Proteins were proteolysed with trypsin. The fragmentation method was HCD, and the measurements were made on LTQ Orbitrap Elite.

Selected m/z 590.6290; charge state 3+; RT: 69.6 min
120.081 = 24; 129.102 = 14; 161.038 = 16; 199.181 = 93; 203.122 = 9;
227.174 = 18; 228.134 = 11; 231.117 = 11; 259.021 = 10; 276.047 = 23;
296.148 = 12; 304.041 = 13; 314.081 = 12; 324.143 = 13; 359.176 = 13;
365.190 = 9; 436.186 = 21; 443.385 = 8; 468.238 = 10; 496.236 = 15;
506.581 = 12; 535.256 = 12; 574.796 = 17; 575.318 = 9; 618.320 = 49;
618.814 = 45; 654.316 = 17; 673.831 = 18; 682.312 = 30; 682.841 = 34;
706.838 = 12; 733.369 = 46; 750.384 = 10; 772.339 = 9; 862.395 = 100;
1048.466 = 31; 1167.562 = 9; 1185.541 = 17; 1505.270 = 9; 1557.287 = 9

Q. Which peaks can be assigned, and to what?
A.
436.19 → y3 +C(+57.02)EK
535.26 → y4 +V
862.40 → y7 +PET
1048.47 → y8 +W
1185.54 → y9 +H
706.84 → y11++ +VQ
227.17 → b2 +LI
618.32 → b10++
129.10 → y1-H2O
199.18 → a2
203.12 → internal MV-CO
228.13 → internal VQ
231.12 → internal MV
324.14 → internal HW
359.18 → internal MVQ
365.19 → internal VQH
496.24 → internal MVQH

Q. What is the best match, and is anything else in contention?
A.
- LIMVQHWPETVC(+57.02)EK: 99%

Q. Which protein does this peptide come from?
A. Ribonuclease T2 (RNASET2, O00584), residues 37 to 50.